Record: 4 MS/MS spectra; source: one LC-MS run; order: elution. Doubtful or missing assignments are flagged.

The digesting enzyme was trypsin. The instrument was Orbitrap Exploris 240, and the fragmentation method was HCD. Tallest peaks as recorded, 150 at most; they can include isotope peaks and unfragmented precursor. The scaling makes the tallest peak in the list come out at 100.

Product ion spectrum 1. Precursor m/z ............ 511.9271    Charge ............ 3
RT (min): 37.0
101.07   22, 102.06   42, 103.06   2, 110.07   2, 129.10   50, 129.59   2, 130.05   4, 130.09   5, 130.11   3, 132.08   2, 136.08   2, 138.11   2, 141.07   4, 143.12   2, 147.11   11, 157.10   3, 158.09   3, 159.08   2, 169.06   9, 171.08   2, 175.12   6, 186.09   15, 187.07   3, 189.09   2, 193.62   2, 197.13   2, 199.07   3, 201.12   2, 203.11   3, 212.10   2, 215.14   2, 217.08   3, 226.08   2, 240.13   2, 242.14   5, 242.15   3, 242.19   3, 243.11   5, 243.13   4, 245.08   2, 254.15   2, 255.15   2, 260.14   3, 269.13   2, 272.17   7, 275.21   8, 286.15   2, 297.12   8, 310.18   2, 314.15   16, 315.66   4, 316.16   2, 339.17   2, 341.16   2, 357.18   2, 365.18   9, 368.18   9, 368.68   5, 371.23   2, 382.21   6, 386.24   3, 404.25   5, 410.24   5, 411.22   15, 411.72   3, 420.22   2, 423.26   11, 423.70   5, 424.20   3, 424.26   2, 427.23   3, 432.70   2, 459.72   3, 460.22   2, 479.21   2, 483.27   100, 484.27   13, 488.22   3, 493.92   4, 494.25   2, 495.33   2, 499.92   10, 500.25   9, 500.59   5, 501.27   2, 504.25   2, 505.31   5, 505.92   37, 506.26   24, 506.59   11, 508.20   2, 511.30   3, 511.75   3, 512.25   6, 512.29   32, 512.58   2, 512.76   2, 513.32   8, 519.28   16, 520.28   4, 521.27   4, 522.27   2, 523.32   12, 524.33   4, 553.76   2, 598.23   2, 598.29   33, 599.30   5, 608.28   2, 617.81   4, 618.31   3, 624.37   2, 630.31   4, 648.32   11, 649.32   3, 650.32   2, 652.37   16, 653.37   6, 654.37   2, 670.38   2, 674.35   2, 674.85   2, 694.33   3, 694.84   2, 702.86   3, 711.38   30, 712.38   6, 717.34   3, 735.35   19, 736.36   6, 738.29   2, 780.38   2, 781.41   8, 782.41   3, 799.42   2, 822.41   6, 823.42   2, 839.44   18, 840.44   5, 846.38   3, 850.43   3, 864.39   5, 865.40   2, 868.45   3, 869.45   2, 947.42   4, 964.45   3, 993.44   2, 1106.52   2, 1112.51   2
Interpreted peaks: 147.11 is y1 | 275.21 is y2 | 138.11 is y2²⁺ | 404.25 is y3 | 519.28 is y4 | 260.14 is y4²⁺ | 735.35 is y6 | 368.18 is y6²⁺ | 864.39 is y7 | 432.70 is y7²⁺ | 993.44 is y8 | 1106.52 is y9 | 553.76 is y9²⁺ | 617.81 is y10²⁺ | 674.35 is y11²⁺ | 702.86 is y12²⁺ | 187.07 is b2 | 670.38 is b6 | 799.42 is b7 | 694.33 is b12²⁺ | 129.10 is y1-H2O | 130.09 is y1-NH3 | 129.59 is y2-NH3²⁺ | 386.24 is y3-H2O | 193.62 is y3-H2O²⁺ | 501.27 is y4-H2O | 717.34 is y6-H2O | 846.38 is y7-H2O | 423.70 is y7-H2O²⁺ | 488.22 is y8-H2O²⁺ | 169.06 is b2-H2O | 410.24 is b4-H2O | 523.32 is b5-H2O | 652.37 is b6-H2O | 781.41 is b7-H2O | 1112.51 is b10-H2O | 102.06 is a1 | 159.08 is a2 | 505.92 is p-H2O³⁺ | 371.23 is int. KLE | 103.06 is a1 M+1 | 368.68 is y6²⁺ M+1 | 424.20 is y7-H2O²⁺ M+1 | 506.26 is p-H2O³⁺ M+1 | 506.59 is p-H2O³⁺ M+2 | 520.28 is y4 M+1 | 524.33 is b5-H2O M+1 | 618.31 is y10²⁺ M+1 | 653.37 is b6-H2O M+1 | 654.37 is b6-H2O M+2 | 674.85 is y11²⁺ M+1 | 694.84 is b12²⁺ M+1 | 736.36 is y6 M+1 | 782.41 is b7-H2O M+1 | 865.40 is y7 M+1
Top candidate: EGLKLEETDDEKK 99%
Formula: C64H108N16O27; Theoretical neutral mass: 1532.7570 Da; Bond coverage: 11 of 12; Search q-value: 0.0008

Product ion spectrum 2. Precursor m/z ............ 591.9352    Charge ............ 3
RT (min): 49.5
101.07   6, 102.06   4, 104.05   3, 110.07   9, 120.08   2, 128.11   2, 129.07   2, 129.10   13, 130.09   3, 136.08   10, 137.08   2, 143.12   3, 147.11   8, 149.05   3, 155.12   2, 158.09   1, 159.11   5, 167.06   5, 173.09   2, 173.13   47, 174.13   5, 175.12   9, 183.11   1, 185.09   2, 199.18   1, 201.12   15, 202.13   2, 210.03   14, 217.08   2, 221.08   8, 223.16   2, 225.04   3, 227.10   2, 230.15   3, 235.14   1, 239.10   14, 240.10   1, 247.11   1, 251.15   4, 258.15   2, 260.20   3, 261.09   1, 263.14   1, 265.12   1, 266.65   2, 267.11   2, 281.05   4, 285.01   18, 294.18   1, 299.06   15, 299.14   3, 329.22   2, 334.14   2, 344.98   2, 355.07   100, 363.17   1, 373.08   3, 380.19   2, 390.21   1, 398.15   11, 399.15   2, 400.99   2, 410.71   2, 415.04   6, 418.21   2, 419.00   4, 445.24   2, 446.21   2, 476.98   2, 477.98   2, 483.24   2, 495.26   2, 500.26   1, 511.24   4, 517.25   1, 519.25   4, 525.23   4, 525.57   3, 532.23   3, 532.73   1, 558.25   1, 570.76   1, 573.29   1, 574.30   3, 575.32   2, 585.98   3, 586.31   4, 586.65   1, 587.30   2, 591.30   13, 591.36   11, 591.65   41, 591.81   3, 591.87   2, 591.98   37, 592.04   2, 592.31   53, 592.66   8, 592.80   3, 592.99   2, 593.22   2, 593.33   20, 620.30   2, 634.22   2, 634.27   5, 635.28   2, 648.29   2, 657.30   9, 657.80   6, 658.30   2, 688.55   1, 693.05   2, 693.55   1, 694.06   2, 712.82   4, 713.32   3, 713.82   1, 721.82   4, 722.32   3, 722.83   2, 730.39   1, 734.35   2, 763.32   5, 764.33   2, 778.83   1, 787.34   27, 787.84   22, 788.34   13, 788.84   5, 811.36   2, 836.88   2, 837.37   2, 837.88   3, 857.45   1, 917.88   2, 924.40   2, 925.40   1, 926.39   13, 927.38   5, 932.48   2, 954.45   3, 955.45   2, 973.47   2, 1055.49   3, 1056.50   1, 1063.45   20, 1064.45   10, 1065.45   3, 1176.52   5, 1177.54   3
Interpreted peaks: 175.12 is y1 | 390.21 is y3 | 519.25 is y4 | 634.27 is y5 | 763.32 is y6 | 926.39 is y7 | 1063.45 is y8 | 532.23 is y8²⁺ | 1176.52 is y9 | 657.30 is y10²⁺ | 721.82 is y11²⁺ | 787.34 is y12²⁺ | 525.23 is y12³⁺ | 836.88 is y13²⁺ | 558.25 is y13³⁺ | 201.12 is b2 | 570.76 is b9²⁺ | 158.09 is y1-NH3 | 648.29 is y10-H2O²⁺ | 712.82 is y11-H2O²⁺ | 778.83 is y12-NH3²⁺ | 183.11 is b2-H2O | 173.13 is a2 | 380.19 is int. EHI | 398.15 is int. MEH | 511.24 is int. MEHI | 517.25 is int. EHIH | 102.06 is imm(E) | 104.05 is imm(M) | 110.07 is imm(H) | 136.08 is imm(Y) | 137.08 is imm(Y) M+1 | 174.13 is a2 M+1 | 202.13 is b2 M+1 | 399.15 is int. MEH M+1 | 525.57 is y12³⁺ M+1 | 532.73 is y8²⁺ M+1 | 657.80 is y10²⁺ M+1 | 658.30 is y10²⁺ M+2 | 713.32 is y11-H2O²⁺ M+1 | 713.82 is y11-H2O²⁺ M+2 | 722.32 is y11²⁺ M+1 | 722.83 is y11²⁺ M+2 | 764.33 is y6 M+1 | 787.84 is y12²⁺ M+1 | 788.34 is y12²⁺ M+2 | 788.84 is y12²⁺ M+3 | 837.37 is y13²⁺ M+1 | 837.88 is y13²⁺ M+2 | 1064.45 is y8 M+1 | 1065.45 is y8 M+2
Top candidate: TVMEHIHYEDENTR 99%
Formula: C74H112N22O27S; Theoretical neutral mass: 1772.7788 Da; Bond coverage: 12 of 13; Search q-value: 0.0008

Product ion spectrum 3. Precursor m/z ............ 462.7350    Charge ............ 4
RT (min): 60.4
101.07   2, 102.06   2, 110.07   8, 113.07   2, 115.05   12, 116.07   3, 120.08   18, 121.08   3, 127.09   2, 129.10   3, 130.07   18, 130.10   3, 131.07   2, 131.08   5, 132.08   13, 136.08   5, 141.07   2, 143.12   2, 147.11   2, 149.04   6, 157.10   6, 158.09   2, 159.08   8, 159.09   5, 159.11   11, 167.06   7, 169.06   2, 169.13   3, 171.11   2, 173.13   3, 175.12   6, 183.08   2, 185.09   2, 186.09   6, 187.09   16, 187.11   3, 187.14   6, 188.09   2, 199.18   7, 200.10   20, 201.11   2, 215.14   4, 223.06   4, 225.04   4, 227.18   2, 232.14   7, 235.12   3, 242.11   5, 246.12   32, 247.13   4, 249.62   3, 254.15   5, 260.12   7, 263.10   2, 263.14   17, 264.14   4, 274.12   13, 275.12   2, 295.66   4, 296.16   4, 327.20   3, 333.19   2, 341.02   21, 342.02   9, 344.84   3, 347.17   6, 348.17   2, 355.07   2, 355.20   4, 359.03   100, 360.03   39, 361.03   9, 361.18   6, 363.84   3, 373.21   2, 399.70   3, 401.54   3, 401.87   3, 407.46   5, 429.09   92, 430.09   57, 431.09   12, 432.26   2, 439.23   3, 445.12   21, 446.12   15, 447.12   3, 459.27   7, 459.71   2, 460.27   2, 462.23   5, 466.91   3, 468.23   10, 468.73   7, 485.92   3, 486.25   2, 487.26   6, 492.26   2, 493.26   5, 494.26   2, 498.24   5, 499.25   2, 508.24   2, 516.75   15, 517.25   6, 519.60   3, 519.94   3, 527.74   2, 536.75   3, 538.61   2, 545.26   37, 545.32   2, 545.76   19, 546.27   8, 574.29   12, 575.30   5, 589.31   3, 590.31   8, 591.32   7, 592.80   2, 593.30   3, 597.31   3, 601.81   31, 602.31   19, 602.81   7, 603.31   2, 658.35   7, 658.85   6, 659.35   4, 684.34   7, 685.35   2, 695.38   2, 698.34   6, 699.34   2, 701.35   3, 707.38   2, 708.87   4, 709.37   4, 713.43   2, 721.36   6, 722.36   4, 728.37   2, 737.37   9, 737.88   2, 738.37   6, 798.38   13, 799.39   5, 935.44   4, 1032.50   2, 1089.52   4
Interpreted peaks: 175.12 is y1 | 232.14 is y2 | 361.18 is y3 | 498.24 is y4 | 249.62 is y4²⁺ | 597.31 is y5 | 684.34 is y6 | 798.38 is y7 | 399.70 is y7²⁺ | 935.44 is y8 | 468.23 is y8²⁺ | 1032.50 is y9 | 516.75 is y9²⁺ | 344.84 is y9³⁺ | 1089.52 is y10 | 545.26 is y10²⁺ | 363.84 is y10³⁺ | 601.81 is y11²⁺ | 401.54 is y11³⁺ | 658.35 is y12²⁺ | 439.23 is y12³⁺ | 708.87 is y13²⁺ | 274.12 is b2 | 158.09 is y1-NH3 | 459.71 is y8-NH3²⁺ | 508.24 is y9-NH3²⁺ | 536.75 is y10-NH3²⁺ | 592.80 is y11-H2O²⁺ | 593.30 is y11-NH3²⁺ | 728.37 is y14-H2O²⁺ | 246.12 is a2 | 347.17 is a3 | 242.11 is int. TGT-H2O | 260.12 is int. TGT | 373.21 is int. TGTI | 102.06 is imm(E) | 110.07 is imm(H) | 159.09 is imm(W) | 247.13 is a2 M+1 | 275.12 is b2 M+1 | 348.17 is a3 M+1 | 401.87 is y11³⁺ M+1 | 468.73 is y8²⁺ M+1 | 499.25 is y4 M+1 | 517.25 is y9²⁺ M+1 | 545.76 is y10²⁺ M+1 | 546.27 is y10²⁺ M+2 | 602.31 is y11²⁺ M+1 | 602.81 is y11²⁺ M+2 | 603.31 is y11²⁺ M+3 | 658.85 is y12²⁺ M+1 | 659.35 is y12²⁺ M+2 | 685.35 is y6 M+1 | 709.37 is y13²⁺ M+1 | 799.39 is y7 M+1
Top candidate: SWTGTIIGPHNSVHEGR 99%
Formula: C80H122N26O25; Theoretical neutral mass: 1846.9074 Da; Bond coverage: 14 of 16; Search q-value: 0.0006

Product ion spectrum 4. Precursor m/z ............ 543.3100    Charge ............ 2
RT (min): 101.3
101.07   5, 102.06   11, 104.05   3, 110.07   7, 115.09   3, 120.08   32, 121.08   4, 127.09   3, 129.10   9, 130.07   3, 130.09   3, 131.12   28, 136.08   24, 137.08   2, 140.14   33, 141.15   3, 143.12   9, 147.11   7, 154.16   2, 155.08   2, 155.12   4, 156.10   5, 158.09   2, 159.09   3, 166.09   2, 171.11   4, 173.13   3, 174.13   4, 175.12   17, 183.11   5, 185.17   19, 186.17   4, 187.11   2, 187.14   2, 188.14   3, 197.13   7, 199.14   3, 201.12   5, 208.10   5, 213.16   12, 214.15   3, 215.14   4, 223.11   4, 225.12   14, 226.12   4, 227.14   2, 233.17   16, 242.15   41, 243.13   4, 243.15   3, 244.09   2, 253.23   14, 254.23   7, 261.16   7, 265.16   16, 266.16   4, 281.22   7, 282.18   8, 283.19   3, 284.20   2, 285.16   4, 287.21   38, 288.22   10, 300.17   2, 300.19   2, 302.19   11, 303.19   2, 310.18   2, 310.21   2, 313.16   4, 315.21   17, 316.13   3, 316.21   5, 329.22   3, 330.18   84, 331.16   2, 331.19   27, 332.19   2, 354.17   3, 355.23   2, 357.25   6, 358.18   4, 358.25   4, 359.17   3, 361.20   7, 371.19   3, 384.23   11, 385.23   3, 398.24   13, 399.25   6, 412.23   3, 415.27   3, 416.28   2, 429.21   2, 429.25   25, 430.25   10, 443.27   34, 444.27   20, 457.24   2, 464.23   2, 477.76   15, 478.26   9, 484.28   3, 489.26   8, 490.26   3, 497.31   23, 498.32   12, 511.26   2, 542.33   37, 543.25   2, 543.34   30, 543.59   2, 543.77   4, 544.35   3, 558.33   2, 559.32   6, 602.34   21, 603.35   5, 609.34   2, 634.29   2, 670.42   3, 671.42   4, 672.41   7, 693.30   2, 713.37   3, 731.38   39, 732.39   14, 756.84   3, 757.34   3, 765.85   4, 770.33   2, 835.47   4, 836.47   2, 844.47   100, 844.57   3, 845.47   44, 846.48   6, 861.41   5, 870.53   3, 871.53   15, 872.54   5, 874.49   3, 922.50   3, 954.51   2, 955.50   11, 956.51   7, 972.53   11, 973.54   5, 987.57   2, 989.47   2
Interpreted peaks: 175.12 is y1 | 361.20 is y2 | 489.26 is y3 | 602.34 is y4 | 731.38 is y5 | 844.47 is y6 | 972.53 is y7 | 242.15 is b2 | 355.23 is b3 | 484.28 is b4 | 158.09 is y1-NH3 | 713.37 is y5-H2O | 954.51 is y7-H2O | 955.50 is y7-NH3 | 477.76 is y7-H2O²⁺ | 225.12 is b2-NH3 | 214.15 is a2 | 371.19 is int. QIE | 101.07 is imm(Q) | 102.06 is imm(E) | 159.09 is imm(W) | 243.15 is b2 M+1 | 478.26 is y7-H2O²⁺ M+1 | 490.26 is y3 M+1 | 603.35 is y4 M+1 | 732.39 is y5 M+1 | 845.47 is y6 M+1 | 846.48 is y6 M+2 | 956.51 is y7-NH3 M+1 | 973.54 is y7 M+1
Top candidate: IQIELQWR 50%; or IQLELQWR 50%
The sequence fits with Ile and with Leu.